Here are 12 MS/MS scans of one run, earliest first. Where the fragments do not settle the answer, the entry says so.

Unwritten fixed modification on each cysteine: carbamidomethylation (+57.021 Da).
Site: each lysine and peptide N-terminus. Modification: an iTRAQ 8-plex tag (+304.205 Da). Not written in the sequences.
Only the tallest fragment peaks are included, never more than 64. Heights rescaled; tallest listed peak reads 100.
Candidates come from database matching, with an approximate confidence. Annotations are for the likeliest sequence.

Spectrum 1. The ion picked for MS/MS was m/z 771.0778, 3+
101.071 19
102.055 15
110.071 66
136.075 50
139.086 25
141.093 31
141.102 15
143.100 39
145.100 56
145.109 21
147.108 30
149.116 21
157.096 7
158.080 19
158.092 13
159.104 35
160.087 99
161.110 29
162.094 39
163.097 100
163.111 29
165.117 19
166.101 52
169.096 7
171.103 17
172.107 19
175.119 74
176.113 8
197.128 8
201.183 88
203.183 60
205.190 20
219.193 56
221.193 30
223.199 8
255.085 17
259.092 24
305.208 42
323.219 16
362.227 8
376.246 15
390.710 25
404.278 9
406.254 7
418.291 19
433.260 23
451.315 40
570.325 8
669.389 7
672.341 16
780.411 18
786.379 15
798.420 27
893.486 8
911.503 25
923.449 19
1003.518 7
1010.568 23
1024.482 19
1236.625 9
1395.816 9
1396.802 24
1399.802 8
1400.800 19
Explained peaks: 175.119 (y1 +R), 406.254 (b1 +T), 798.420 (b4 +QYT), 911.503 (b5 +I), 1010.568 (b6 +V), 158.092 (y1-NH3), 786.379 (y7-CH4SO), 1024.482 (y9-CH4SO), 1236.625 (y11-CH4SO), 780.411 (b4-H2O), 893.486 (b5-H2O), 101.071 (Q immonium), 110.071 (H immonium), 136.075 (Y immonium), 305.208 (tag ion)
Top hit: TQYTIVIVTHNM(+15.99)QQASR via the M+1 peak (confidence 55%)
Neutral mass: 2310.212 Da (M+1 peak)

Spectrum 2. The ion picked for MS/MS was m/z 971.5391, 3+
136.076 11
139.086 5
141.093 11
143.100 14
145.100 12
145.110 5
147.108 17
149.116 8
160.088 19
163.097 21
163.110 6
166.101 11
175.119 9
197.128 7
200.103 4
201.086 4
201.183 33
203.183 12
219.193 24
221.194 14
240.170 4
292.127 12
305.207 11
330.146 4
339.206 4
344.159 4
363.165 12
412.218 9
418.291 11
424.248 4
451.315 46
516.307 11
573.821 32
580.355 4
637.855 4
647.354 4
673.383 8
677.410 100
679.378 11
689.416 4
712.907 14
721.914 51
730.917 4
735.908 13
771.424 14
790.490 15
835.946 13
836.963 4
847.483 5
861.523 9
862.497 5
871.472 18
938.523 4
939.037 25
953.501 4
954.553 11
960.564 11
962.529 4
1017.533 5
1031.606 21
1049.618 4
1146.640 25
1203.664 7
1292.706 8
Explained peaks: 451.315 (y1 +K), 580.355 (y2 +E), 677.410 (y3 +P), 339.206 (y3^2), 790.490 (y4 +I), 861.523 (y5 +A), 689.416 (b3 +RVE), 847.483 (b5 +AS), 424.248 (b5^2), 960.564 (b6 +I), 1031.606 (b7 +A), 516.307 (b7^2), 1146.640 (b8 +N(+0.98)), 573.821 (b8^2), 1203.664 (b9 +G), 637.855 (b10^2 +A), 679.378 (b11-H2O^2), 735.908 (b12-H2O^2), 771.424 (b13-H2O^2), 835.946 (b14-H2O^2), 871.472 (b15-H2O^2), 953.501 (b16-NH3^2), 1017.533 (b17-NH3^2), 200.103 (internal QA), 201.086 (internal EA), 292.127 (internal YQ), 363.165 (internal AYQ), 136.076 (Y immonium)
Top hit: RVEASIAN(+0.98)GATIAEAYQAIPEK via the M+1 peak (confidence 90%)
Elemental formula: C114[13C]14H211N33[15N]2O41 | Bond coverage: 12 of 21 | From protein: Photosystem II CP47 reaction center protein (psbB, B0JLU7) | Neutral mass: 2911.595 Da (M+1 peak)

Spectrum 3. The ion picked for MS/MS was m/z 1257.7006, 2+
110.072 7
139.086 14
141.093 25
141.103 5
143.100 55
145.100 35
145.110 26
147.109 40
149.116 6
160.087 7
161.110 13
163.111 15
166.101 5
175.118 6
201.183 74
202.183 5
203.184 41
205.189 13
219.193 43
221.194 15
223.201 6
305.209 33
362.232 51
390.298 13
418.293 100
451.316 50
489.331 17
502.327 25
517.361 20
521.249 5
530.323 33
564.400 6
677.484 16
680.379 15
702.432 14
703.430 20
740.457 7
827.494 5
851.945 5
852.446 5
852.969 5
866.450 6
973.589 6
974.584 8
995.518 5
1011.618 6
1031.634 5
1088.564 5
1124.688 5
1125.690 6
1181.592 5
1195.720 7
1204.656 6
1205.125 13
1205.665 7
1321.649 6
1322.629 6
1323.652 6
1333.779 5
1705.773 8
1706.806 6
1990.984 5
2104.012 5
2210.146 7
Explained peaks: 451.316 (y1 +K), 680.379 (y3 +ND), 995.518 (y6 +VTD), 1181.592 (y8 +AN(+0.98)), 362.232 (b1 +G), 530.323 (b3 +PA), 740.457 (b5 +PL), 827.494 (b6 +S), 1011.618 (b8 +LA), 1124.688 (b9 +L), 1195.720 (b10 +A), 702.432 (b12^2 +HA), 502.327 (a3), 110.072 (H immonium), 305.209 (tag ion), 1125.690 (b9 iso1)
Top hit: GPAPLSLALAHAN(+0.98)VTDNDK via the M+1 peak (confidence 45%); or GPAPLSLALAHANVTDNDK via the M+2 peak (confidence 40%)
The 1 Da shift has two readings: isotope or deamidation.
From protein: Cytochrome b6-f complex iron-sulfur subunit (petC, B0JXB7) | Neutral mass: 2513.387 Da (M+1 peak)

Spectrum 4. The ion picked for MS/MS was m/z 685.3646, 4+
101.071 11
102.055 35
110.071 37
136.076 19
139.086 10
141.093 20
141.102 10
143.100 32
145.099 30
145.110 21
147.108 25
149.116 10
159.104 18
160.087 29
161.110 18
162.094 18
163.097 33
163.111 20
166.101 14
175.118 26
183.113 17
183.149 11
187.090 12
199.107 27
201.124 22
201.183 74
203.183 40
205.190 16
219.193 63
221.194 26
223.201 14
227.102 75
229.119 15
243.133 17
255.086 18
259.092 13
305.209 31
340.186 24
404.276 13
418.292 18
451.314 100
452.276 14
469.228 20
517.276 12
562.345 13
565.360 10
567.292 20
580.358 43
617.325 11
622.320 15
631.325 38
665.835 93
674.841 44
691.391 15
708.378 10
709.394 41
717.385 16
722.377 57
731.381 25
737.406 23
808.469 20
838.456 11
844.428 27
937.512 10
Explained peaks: 451.314 (y1 +K), 580.358 (y2 +E), 709.394 (y3 +E), 808.469 (y4 +V), 937.512 (y5 +E), 452.276 (b1 +F), 737.406 (b4 +AVD), 838.456 (b5 +T), 567.292 (b8^2 +HGT), 631.325 (b9^2 +Q), 674.841 (b10^2 +S), 731.381 (b11^2 +L), 844.428 (b13^2 +PE), 562.345 (y2-H2O), 691.391 (y3-H2O), 622.320 (b9-H2O^2), 665.835 (b10-H2O^2), 722.377 (b11-H2O^2), 340.186 (internal LPE), 469.228 (internal PELE), 101.071 (Q immonium), 102.055 (E immonium), 110.071 (H immonium), 305.209 (tag ion)
Top hit: FAVDTHGTQSLPELEVEEK via the M+1 peak (confidence 99%)
Elemental formula: C107[13C]14H193N29[15N]2O40 | Bond coverage: 13 of 18 | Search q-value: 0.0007 | From protein: Protein translocase subunit SecA (secA, B0JLJ4) | Neutral mass: 2737.429 Da (M+1 peak)

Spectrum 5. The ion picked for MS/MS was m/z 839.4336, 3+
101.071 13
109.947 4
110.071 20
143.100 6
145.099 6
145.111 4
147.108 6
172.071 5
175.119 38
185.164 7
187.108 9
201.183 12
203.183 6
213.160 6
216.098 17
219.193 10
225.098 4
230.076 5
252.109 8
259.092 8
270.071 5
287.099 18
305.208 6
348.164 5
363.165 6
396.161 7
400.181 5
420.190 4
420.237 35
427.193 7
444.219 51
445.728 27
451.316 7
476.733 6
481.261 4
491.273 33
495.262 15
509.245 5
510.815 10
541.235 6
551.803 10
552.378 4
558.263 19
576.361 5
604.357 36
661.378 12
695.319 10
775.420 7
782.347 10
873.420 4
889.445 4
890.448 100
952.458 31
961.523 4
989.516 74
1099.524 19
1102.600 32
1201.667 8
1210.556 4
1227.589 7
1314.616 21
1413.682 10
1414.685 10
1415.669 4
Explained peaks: 175.119 (y1 +R), 420.237 (b1 +D), 491.273 (b2 +A), 604.357 (b3 +L), 661.378 (b4 +G), 775.420 (b5 +N), 890.448 (b6 +D), 989.516 (b7 +V), 1102.600 (b8 +I), 1201.667 (b9 +V), 420.190 (y8-H2O^2), 952.458 (y9-H2O), 476.733 (y9-H2O^2), 1099.524 (y10-H2O), 1210.556 (y11-H2O), 873.420 (b6-NH3), 576.361 (a3), 961.523 (a7), 172.071 (internal GN), 185.164 (internal VI-CO), 187.108 (internal VS), 213.160 (internal VI), 225.098 (internal SH), 230.076 (internal ND), 252.109 (internal HN), 287.099 (internal GND), 400.181 (internal LGND), 110.071 (H immonium), 305.208 (tag ion)
Top hit: DALGNDVIVSQ(-17.03)FLTSHNAGDR (confidence 20%); or DALGNDVIVSQFLTSHN(-17.03)AGDR (confidence 15%)
The doubt is over which residue is modified.
Neutral mass: 2515.279 Da

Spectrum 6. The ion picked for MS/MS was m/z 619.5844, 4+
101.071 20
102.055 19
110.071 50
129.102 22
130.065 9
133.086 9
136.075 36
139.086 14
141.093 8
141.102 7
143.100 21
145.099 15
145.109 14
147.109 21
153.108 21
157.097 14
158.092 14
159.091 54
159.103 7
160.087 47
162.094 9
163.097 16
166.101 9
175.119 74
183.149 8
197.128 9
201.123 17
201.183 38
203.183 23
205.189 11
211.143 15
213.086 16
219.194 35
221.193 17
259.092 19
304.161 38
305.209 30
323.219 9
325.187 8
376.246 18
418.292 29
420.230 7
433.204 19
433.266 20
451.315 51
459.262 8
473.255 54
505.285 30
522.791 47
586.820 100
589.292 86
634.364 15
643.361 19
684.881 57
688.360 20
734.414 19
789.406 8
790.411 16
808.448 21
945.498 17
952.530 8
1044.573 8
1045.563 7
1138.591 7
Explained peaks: 175.119 (y1 +R), 304.161 (y2 +E), 433.204 (y3 +E), 589.292 (y5 +GV), 688.360 (y6 +V), 789.406 (y7 +T), 433.266 (b1 +Q), 808.448 (b4 +FID), 945.498 (b5 +H), 473.255 (b5^2), 1044.573 (b6 +V), 522.791 (b6^2), 586.820 (b7^2 +Q), 643.361 (b8^2 +I), 158.092 (y1-NH3), 684.881 (b9-H2O^2), 734.414 (b10-H2O^2), 129.102 (internal VG-CO), 157.097 (internal VG), 201.123 (internal TV), 259.092 (internal EE), 101.071 (Q immonium), 102.055 (E immonium), 110.071 (H immonium), 305.209 (tag ion), 790.411 (y7 iso1)
Top hit: QFIDHVQITVAETVGVEER via the M+1 peak (confidence 99%)
Elemental formula: C102[13C]7H176N29[15N]O35 | Bond coverage: 12 of 18 | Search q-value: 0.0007 | From protein: Glucose-6-phosphate 1-dehydrogenase (zwf, B0JT83) | Neutral mass: 2474.308 Da (M+1 peak)

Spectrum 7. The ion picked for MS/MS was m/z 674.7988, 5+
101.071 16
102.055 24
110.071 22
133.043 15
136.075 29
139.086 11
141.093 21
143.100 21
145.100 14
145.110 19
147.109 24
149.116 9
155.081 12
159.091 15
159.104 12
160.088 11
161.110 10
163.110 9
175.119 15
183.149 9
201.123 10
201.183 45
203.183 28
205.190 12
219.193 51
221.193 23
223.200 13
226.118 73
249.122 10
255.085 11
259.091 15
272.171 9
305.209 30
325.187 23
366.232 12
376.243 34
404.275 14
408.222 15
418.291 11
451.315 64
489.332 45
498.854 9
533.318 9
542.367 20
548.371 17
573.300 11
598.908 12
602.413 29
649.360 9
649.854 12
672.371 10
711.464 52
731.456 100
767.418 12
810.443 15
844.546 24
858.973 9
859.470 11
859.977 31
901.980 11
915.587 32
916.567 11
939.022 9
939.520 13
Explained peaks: 451.315 (y1 +K), 498.854 (y3^2 +LK), 542.367 (y4^2 +S), 598.908 (y5^2 +I), 711.464 (y8^2 +PGA), 376.243 (b1 +A), 489.332 (b2 +L), 602.413 (b3 +L), 731.456 (b4 +E), 844.546 (b5 +I), 915.587 (b6 +A), 226.118 (internal PGA), 325.187 (internal PQV), 573.300 (internal PQVTF), 672.371 (internal PQVTFV), 101.071 (Q immonium), 102.055 (E immonium), 133.043 (C(cam) immonium), 305.209 (tag ion)
Top hit: ALLEIAPQVTFVCSNPGAISLKK via the M+1 peak (confidence 80%); or ALLEIAPQVTFVCSN(+0.98)PGAISLKK (confidence 15%)
The 1 Da shift has two readings: isotope or deamidation.
From protein: Flavoprotein (MAE_61610, B0JKC9) | Neutral mass: 3368.958 Da (M+1 peak)

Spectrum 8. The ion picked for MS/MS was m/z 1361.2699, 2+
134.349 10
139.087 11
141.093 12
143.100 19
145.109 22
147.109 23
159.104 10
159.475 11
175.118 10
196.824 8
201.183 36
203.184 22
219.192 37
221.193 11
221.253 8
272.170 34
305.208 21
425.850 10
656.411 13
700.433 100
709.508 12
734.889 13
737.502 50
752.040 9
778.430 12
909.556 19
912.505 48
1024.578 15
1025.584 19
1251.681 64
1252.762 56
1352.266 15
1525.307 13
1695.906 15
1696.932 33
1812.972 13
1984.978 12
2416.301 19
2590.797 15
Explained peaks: 175.118 (y1 +R), 272.170 (y2 +P), 700.433 (y6), 912.505 (y8 +PD), 1025.584 (y9 +L), 737.502 (b1 +K), 909.556 (b3 +GD), 1024.578 (b4 +D), 709.508 (a1), 305.208 (tag ion)
Top hit: KGDDEISDILLPDLTLTPR via the M+2 peak (confidence 90%)
Elemental formula: C106[13C]14H203N29[15N]2O39 | Bond coverage: 8 of 18 | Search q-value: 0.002 | Neutral mass: 2720.525 Da (M+2 peak)

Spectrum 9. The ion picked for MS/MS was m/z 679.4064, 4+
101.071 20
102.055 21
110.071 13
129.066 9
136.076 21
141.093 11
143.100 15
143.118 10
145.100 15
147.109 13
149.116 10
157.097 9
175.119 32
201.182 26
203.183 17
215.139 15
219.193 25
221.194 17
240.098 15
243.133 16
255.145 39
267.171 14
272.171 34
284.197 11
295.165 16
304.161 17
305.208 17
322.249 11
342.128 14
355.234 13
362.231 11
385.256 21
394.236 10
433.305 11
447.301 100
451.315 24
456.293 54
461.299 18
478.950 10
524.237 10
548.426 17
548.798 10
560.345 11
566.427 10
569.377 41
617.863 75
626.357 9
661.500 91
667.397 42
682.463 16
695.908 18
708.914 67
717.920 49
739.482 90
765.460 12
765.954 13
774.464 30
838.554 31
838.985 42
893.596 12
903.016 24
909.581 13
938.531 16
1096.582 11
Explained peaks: 175.119 (y1 +R), 272.171 (y2 +P), 385.256 (y3 +L), 456.293 (y4 +A), 569.377 (y5 +L), 682.463 (y6 +L), 739.482 (y7 +G), 838.554 (y8 +V), 909.581 (y9 +A), 362.231 (b1 +G), 461.299 (b2 +V), 893.596 (b3 +K), 447.301 (b3^2), 560.345 (b5^2 +PE), 617.863 (b6^2 +D), 667.397 (b7^2 +V), 717.920 (b8^2 +T), 774.464 (b9^2 +L), 838.985 (b10^2 +E), 903.016 (b11^2 +Q), 938.531 (b12^2 +A), 255.145 (y2-NH3), 708.914 (b8-H2O^2), 765.460 (b9-H2O^2), 765.954 (b9-NH3^2), 433.305 (a2), 157.097 (internal VG), 215.139 (internal TL), 243.133 (internal LE), 284.197 (internal GLL), 342.128 (internal PED), 355.234 (internal GLLA), 101.071 (Q immonium), 102.055 (E immonium)
Top hit: GVKPEDVTLEQAVGLLALPR via the M+1 peak (confidence 99%)
Elemental formula: C108[13C]14H209N31[15N]2O35 | Bond coverage: 18 of 19 | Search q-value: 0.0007 | From protein: DNA topoisomerase 1 (topA, B0JHS3) | Neutral mass: 2713.596 Da (M+1 peak)

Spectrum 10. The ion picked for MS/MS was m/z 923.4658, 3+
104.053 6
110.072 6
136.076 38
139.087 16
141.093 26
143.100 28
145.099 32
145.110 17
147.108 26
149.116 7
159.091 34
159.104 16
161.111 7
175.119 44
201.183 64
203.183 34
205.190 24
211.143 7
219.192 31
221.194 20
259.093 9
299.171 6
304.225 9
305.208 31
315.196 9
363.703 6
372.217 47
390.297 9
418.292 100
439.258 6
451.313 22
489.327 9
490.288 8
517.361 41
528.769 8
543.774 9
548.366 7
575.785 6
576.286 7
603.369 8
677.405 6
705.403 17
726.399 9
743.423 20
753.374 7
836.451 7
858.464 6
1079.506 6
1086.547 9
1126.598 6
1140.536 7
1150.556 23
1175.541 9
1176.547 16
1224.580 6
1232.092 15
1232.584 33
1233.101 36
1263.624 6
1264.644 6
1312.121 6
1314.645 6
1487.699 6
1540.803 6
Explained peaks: 175.119 (y1 +R), 315.196 (y5^2), 743.423 (y6 +N), 372.217 (y6^2), 858.464 (y7 +D), 1175.541 (y20^2), 418.292 (b1 +L), 489.327 (b2 +A), 705.403 (b4 +SE), 836.451 (b5 +M), 1150.556 (b8 +ENA), 1263.624 (b9 +I), 726.399 (y6-NH3), 363.703 (y6-NH3^2), 1487.699 (y12-NH3), 390.297 (a1), 548.366 (a3), 677.405 (a4), 299.171 (internal NAI), 104.053 (M immonium), 159.091 (W immonium), 305.208 (tag ion)
Top hit: LASEMENAIWANQFDNLANRR via the M+1 peak (confidence 90%)
Elemental formula: C112[13C]7H187N36[15N]O37S | Bond coverage: 10 of 20 | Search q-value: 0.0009 | From protein: cysteine synthase (cysM, B0JSI1) | Neutral mass: 2767.376 Da (M+1 peak)

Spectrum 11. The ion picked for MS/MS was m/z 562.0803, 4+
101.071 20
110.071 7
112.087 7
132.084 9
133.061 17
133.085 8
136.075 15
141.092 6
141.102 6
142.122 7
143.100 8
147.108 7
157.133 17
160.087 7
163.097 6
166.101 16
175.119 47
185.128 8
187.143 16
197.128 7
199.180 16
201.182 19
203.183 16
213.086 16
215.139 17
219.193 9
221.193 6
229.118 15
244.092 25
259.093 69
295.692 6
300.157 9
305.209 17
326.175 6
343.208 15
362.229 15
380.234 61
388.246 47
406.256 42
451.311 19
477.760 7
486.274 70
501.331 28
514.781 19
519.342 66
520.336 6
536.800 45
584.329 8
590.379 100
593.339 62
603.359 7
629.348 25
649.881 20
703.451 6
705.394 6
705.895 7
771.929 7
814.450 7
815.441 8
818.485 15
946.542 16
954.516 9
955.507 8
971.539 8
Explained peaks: 175.119 (y1 +R), 343.208 (y3 +PA), 380.234 (y6^2 +IFR), 971.539 (y8 +PD), 486.274 (y8^2), 536.800 (y9^2 +T), 593.339 (y10^2 +L), 649.881 (y11^2 +L), 406.256 (b1 +T), 519.342 (b2 +I), 590.379 (b3 +A), 818.485 (b5 +LD), 946.542 (b6 +Q), 629.348 (y5-NH3), 954.516 (y8-NH3), 477.760 (y8-NH3^2), 584.329 (y10-H2O^2), 705.394 (y12-NH3^2), 501.331 (b2-H2O), 157.133 (internal IA-CO), 185.128 (internal IA), 187.143 (internal LT-CO), 197.128 (internal LT-H2O), 213.086 (internal PD), 215.139 (internal LT), 229.118 (internal LD), 244.092 (internal DQ), 300.157 (internal ALD), 101.071 (Q immonium), 112.087 (R-NH3 immonium), 305.209 (tag ion), 705.895 (y12-NH3^2 iso1)
Top hit: TIALDQLLTPDIFRPAR via the M+1 peak (confidence 99%)
Elemental formula: C95[13C]7H170N27[15N]O28 | Bond coverage: 11 of 16 | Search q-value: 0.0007 | From protein: Radical SAM core domain-containing protein (MAE_04140, B0JN72) | Neutral mass: 2244.292 Da (M+1 peak)

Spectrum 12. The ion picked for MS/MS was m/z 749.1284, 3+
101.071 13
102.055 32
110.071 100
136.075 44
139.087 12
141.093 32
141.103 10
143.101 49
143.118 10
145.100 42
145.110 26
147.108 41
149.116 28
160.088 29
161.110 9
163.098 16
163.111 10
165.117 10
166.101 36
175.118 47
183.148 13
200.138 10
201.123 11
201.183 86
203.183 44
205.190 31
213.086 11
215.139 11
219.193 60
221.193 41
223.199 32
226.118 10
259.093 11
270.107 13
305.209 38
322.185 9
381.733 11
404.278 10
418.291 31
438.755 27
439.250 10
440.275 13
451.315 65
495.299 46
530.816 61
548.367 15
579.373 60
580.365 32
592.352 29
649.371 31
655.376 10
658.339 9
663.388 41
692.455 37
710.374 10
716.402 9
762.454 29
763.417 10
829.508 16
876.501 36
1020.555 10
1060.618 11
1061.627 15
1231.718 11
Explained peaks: 451.315 (y1 +K), 579.373 (y3 +GA), 692.455 (y4 +L), 829.508 (y5 +H), 592.352 (b3 +STV), 663.388 (b4 +A), 762.454 (b5 +V), 876.501 (b6 +N), 1060.618 (b8 +IA), 322.185 (internal LAH), 110.071 (H immonium), 305.209 (tag ion), 1061.627 (b8 iso1)
Top hit: STVAVNIAVALAHLGAK via the M+2 peak (confidence 99%)
Elemental formula: C87[13C]14H175N27[15N]2O27 | Bond coverage: 9 of 16 | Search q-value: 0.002 | From protein: Iron-sulfur cluster carrier protein (MAE_24150, B0JH85) | Neutral mass: 2244.363 Da (M+2 peak)

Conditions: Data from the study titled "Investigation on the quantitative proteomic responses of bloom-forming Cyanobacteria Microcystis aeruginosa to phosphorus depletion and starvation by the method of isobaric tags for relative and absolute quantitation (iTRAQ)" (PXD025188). Origin (species): Microcystis aeruginosa. Proteins were proteolysed with trypsin. Data were collected with HCD fragmentation on Q Exactive HF.